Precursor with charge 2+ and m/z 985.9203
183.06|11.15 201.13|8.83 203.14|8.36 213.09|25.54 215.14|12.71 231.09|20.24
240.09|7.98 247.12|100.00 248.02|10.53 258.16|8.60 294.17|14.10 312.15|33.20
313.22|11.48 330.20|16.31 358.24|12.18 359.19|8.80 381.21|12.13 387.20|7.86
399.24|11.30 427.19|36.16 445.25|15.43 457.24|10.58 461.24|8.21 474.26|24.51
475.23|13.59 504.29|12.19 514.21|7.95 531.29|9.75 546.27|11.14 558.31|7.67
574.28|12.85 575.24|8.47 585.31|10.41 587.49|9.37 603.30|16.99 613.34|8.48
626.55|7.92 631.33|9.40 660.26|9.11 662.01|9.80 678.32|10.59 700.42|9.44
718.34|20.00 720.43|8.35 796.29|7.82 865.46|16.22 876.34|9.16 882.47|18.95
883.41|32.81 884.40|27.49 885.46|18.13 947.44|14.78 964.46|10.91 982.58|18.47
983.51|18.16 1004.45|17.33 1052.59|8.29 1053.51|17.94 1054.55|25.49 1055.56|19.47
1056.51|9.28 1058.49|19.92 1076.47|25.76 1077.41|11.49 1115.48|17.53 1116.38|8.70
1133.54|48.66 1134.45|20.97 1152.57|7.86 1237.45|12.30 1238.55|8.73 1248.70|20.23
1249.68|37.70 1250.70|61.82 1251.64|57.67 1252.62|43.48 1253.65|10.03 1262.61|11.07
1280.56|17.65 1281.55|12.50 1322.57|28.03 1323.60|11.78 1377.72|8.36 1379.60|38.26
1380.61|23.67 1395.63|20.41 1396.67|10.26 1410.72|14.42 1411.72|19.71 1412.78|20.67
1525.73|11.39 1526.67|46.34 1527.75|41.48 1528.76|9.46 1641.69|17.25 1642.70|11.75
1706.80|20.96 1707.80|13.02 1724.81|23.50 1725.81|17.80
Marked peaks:
m/z 247.12: y2+ +PM
m/z 504.29: y4+ +KE
m/z 720.43: y6+ +SE
m/z 964.46: y8+ +DE
m/z 613.34: y10++ +NF
m/z 1322.57: y11+ +P
m/z 662.01: y11++
m/z 1379.60: y12+ +G
m/z 1526.67: y13+ +F
m/z 1641.69: y14+ +D
m/z 231.09: b2+ +ET
m/z 330.20: b3+ +V
m/z 445.25: b4+ +D
m/z 1724.81: b15+
m/z 213.09: b2-H2O+
m/z 312.15: b3-H2O+
m/z 427.19: b4-H2O+
m/z 574.28: b5-H2O+
m/z 631.33: b6-H2O+
m/z 1706.80: b15-H2O+
m/z 203.14: a2+
m/z 718.34: a7+
m/z 1323.60: y11+ isotope
m/z 1380.61: y12+ isotope
m/z 1527.75: y13+ isotope
m/z 1642.70: y14+ isotope
m/z 1707.80: b15-H2O+ isotope
m/z 1725.81: b15+ isotope
Ranked matches:
1) ETVDFGPNFDESEKEPM: 0.99
Formula: C85H123N19O33S; Explained intensity: 36%; Bond coverage: 10 of 16; Neutral mass: 1969.826 Da; Peptide ends: one end was not made by the enzyme; Residues the ladder does not order: E1-T2, N8-F9, D10-E11, S12-E13, K14-E15, P16-M17

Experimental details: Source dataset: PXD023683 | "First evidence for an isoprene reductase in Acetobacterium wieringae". The sample: organism: enrichment culture (Acetobacterium wieringae and Comamonas sp.); material: cells; medium: H2/bicarbonate minimal medium; treatment: no isoprene; time: 10 days. Protein cleavage by trypsin. Acquisition: HCD on Orbitrap Fusion Lumos. The fragment scans are low resolution (about ±0.5 m/z).